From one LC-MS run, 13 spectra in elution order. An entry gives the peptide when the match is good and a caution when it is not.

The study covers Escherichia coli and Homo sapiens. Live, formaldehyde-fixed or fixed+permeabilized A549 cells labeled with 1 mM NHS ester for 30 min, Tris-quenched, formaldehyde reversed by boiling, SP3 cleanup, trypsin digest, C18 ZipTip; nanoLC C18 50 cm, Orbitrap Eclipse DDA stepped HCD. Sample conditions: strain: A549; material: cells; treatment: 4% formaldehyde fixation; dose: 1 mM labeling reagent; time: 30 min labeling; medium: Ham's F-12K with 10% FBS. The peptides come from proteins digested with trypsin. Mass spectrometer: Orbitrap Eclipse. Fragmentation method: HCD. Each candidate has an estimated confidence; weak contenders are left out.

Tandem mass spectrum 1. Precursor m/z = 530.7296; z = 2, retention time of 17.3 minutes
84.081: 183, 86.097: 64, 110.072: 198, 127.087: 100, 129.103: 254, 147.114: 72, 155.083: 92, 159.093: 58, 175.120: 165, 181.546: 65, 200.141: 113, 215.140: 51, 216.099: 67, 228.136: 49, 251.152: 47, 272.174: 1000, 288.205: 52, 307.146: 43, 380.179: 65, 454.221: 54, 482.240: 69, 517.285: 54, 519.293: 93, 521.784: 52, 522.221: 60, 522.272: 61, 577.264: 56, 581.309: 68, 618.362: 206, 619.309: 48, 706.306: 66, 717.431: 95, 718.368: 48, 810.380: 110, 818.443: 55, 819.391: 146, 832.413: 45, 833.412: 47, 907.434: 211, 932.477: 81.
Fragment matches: 84.081 = K-NH3 immonium | 110.072 = H immonium | 129.103 = y(1)-H2O | 147.114 = y(1) | 159.093 = W immonium | 307.146 = y(2) | 380.179 = y(6)^2 | 522.221 = p-NH3^2
Leading candidate: WDHESVC(cam)K (probable, 90%)

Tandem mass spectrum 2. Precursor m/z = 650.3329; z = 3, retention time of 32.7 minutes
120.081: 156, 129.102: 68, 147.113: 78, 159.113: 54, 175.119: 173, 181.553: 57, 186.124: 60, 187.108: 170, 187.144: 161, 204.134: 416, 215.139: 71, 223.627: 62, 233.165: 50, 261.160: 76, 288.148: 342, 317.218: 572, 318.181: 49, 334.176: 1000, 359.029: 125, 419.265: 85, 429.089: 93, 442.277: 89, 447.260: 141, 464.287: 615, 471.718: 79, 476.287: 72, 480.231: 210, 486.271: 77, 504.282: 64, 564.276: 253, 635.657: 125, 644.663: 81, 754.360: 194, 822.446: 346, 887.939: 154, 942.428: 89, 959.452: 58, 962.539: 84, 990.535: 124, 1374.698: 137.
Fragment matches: 175.119 = y(1) | 187.144 = a(2) | 215.139 = b(2) | 223.627 = y(3)^2 | 261.160 = b(5)-H2O^2 | 288.148 = y(4)^2 | 442.277 = b(4) | 471.718 = y(8)-NH3^2 | 480.231 = y(8)^2 | 564.276 = y(10)^2 | 644.663 = p-NH3^3 | 754.360 = y(14)^2 | 822.446 = b(8) | 887.939 = b(17)^2 | 942.428 = y(8)-NH3 | 959.452 = y(8) | 962.539 = a(10) | 990.535 = b(10) | 1374.698 = b(14)
Leading candidate: TLARPGPEPAPATDERDR (probable, 90%)

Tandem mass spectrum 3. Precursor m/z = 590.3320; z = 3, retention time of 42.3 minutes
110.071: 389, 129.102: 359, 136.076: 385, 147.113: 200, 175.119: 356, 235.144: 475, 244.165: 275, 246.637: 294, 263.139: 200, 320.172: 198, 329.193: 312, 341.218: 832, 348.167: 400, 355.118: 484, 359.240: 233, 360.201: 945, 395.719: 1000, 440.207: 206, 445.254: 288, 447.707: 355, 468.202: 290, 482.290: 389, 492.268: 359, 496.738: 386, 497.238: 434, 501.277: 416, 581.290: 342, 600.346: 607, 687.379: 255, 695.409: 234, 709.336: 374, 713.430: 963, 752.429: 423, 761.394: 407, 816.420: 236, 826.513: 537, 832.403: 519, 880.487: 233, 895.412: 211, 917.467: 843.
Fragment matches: 110.071 = H immonium | 129.102 = y(1)-H2O | 147.113 = y(1) | 244.165 = y(2) | 246.637 = b(4)^2 | 341.218 = y(3) | 360.201 = b(6)^2 | 395.719 = b(7)^2 | 445.254 = b(8)^2 | 492.268 = b(4) | 695.409 = y(7) | 752.429 = y(8) | 880.487 = y(9)
Leading candidate: RTPHVQAVQGPLGSPPK (secure, 99%)
Looks chimeric with: GC(cam)HLLVATPGR/2 at m/z 590.82, with 175.119 = y(1) | 329.193 = y(3) | 355.118 = b(3) | 468.202 = b(4) | 501.277 = y(5) | 581.290 = b(5) | 600.346 = y(6) | 713.430 = y(7) | 826.513 = y(8)

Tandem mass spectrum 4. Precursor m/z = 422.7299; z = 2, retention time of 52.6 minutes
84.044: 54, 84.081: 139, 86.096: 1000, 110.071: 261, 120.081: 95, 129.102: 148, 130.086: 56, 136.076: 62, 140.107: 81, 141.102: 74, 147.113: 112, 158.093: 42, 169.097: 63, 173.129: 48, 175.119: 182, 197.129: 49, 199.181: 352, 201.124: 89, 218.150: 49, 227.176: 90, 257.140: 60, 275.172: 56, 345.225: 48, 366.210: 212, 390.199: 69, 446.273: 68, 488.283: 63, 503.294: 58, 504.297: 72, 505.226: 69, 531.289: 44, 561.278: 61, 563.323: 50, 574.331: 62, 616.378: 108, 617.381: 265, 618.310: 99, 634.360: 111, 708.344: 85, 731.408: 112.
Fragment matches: 84.044 = E-H2O immonium | 86.096 = L/I immonium | 158.093 = y(1)-NH3 | 175.119 = y(1) | 488.283 = y(4)
Leading candidate: GDALEALR (probable, 90%)

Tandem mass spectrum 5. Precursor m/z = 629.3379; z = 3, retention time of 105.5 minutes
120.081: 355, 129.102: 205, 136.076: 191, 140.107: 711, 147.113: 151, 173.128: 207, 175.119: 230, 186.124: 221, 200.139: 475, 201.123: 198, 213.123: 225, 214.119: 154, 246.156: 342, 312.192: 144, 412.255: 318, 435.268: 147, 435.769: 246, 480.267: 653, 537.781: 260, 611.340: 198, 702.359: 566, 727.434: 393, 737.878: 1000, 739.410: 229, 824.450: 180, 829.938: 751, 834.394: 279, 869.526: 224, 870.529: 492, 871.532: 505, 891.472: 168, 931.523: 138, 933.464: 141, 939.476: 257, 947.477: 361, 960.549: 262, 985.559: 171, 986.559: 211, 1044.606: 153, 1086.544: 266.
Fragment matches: 120.081 = F immonium | 129.102 = y(1)-H2O | 136.076 = Y immonium | 147.113 = y(1) | 739.410 = y(7) | 933.464 = b(7)
Leading candidate: IHVC(cam)LYFITPTGHSLK (uncertain, 40%)

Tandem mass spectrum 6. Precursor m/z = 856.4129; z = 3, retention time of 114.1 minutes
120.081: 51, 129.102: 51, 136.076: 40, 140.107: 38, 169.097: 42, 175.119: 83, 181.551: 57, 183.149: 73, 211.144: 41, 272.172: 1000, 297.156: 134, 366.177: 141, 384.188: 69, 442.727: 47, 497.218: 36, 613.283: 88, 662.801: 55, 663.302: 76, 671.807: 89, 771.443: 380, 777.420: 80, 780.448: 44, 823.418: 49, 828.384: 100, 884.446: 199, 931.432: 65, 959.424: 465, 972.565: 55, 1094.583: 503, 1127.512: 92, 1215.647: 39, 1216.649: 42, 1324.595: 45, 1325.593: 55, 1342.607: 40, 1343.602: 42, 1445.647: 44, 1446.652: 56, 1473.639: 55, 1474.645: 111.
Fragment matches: 169.097 = int(PA) | 175.119 = y(1) | 183.149 = int(PL-CO) | 211.144 = int(PL) | 272.172 = y(2) | 297.156 = int(PAQ) | 384.188 = int(PAQS) | 442.727 = y(8)^2 | 613.283 = int(PTELGD) | 662.801 = b(12)-H2O^2 | 663.302 = b(12)-H2O^2+i | 671.807 = b(12)^2 | 828.384 = b(7) | 884.446 = y(8) | 931.432 = a(8) | 959.424 = b(8) | 1094.583 = y(10) | 1127.512 = b(10) | 1324.595 = b(12)-H2O | 1325.593 = b(12)-H2O+i | 1342.607 = b(12) | 1343.602 = b(12)+i | 1445.647 = a(13) | 1446.652 = a(13)+i | 1473.639 = b(13)
Leading candidate: AEQDREVMPAQSMPLPTELGDPR (probable, 90%)

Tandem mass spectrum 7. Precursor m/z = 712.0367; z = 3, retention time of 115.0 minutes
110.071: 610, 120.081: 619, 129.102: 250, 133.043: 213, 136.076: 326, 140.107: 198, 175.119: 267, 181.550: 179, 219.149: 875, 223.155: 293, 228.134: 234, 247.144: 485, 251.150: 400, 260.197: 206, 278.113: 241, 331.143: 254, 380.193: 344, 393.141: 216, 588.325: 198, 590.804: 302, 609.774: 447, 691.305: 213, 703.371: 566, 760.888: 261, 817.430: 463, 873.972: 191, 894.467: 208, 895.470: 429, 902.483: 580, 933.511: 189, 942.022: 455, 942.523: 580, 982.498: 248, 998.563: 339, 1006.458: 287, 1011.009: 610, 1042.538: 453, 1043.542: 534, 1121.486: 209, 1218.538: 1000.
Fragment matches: 129.102 = y(1)-H2O | 133.043 = C(cam) immonium | 136.076 = Y immonium | 260.197 = y(2) | 331.143 = b(3) | 703.371 = y(11)^2 | 760.888 = y(12)^2 | 817.430 = y(13)^2 | 873.972 = y(14)^2 | 902.483 = y(15)^2 | 982.498 = y(16)^2 | 1011.009 = y(17)^2
Leading candidate: LGC(cam)GLLDYREQAQQIELK (probable, 90%)

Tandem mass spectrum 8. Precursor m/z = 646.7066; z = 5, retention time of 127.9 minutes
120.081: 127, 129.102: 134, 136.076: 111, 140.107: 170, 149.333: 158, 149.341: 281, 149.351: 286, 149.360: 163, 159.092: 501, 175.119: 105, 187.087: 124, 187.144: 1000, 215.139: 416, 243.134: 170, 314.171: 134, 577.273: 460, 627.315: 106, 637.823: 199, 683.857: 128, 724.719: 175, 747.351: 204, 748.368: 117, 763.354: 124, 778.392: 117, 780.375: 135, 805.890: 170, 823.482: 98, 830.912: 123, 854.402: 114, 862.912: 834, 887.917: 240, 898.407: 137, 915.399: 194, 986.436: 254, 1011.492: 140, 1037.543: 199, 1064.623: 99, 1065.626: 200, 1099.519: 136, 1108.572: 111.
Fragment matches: 129.102 = y(1)-H2O | 136.076 = Y immonium | 159.092 = W immonium | 577.273 = b(6) | 747.351 = y(19)^3 | 763.354 = b(7) | 780.375 = y(20)^3 | 887.917 = y(15)^2 | 915.399 = y(7) | 986.436 = y(8) | 1099.519 = y(9)
Leading candidate: GHEGPVWQVAWAHPMYGNILASC(cam)SYDRK (probable, 90%)

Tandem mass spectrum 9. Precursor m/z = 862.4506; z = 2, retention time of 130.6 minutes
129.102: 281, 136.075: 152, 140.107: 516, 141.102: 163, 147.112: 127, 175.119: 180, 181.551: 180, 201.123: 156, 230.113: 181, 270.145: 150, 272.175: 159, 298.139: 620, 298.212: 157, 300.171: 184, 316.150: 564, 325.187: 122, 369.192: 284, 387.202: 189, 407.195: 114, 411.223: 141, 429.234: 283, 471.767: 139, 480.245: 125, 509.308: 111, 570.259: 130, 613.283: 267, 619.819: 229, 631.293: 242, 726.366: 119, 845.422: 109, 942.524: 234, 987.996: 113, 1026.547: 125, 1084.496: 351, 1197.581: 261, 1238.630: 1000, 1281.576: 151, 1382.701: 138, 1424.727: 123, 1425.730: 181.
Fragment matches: 175.119 = y(1) | 272.175 = a(2) | 300.171 = b(2) | 369.192 = b(3)-H2O | 387.202 = b(3) | 619.819 = y(10)^2 | 1026.547 = y(8) | 1238.630 = y(10) | 1424.727 = y(12) | 1425.730 = y(12)+i
Leading candidate: LWSVPDC(cam)NLLHTLR (probable, 90%)

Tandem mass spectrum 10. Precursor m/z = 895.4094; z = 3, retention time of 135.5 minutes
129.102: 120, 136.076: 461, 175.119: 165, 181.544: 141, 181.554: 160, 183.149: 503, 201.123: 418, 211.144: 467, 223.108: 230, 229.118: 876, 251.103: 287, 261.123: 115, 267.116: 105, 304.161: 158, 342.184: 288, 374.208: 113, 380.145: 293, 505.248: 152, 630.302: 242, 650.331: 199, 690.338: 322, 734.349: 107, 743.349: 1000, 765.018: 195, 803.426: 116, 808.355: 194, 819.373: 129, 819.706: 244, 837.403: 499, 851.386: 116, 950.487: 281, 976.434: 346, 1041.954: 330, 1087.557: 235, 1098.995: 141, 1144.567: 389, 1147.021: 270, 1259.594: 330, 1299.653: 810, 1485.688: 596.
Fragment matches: none
Leading candidate: no reliable match

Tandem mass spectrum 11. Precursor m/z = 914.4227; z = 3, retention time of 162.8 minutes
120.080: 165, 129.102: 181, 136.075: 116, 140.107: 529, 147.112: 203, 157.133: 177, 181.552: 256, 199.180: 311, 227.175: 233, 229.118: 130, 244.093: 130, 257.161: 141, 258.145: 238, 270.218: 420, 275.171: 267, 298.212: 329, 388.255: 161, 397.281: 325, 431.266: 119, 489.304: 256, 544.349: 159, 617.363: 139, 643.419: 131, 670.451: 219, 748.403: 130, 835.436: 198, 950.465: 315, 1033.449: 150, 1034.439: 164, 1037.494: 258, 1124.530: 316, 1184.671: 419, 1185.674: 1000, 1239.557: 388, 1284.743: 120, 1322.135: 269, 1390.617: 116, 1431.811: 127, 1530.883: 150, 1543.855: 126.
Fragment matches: none
Leading candidate: unidentified

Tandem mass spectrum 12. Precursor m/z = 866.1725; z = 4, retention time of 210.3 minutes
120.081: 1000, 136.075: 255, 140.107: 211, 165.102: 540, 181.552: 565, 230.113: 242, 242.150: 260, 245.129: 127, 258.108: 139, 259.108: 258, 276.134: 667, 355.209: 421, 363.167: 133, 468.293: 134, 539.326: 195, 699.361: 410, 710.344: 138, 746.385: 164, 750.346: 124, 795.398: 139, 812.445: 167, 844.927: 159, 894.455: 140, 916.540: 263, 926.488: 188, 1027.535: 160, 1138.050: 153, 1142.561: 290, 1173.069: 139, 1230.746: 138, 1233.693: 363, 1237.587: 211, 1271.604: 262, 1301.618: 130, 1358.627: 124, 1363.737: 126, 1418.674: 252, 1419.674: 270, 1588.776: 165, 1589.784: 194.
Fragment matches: none
Leading candidate: no confident match

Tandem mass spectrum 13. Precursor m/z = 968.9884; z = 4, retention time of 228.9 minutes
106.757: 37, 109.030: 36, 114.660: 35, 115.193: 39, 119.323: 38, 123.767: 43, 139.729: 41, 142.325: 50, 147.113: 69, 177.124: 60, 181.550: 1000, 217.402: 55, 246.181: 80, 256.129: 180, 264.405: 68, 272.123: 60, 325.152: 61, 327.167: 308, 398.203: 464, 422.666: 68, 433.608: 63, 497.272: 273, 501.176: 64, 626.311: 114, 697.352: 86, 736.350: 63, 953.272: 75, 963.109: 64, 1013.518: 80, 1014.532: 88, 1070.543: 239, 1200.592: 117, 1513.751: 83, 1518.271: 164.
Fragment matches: 147.113 = y(1) | 246.181 = y(2) | 256.129 = b(3) | 272.123 = int(EAA) | 327.167 = b(4) | 398.203 = b(5) | 497.272 = b(6) | 626.311 = b(7) | 697.352 = b(8) | 1013.518 = y(10) | 1070.543 = y(11)
Leading candidate: (ac)-AAAAAVEAAAPMGALWGLVHDFVVGQQEGPADQVAADVK (probable, 90%)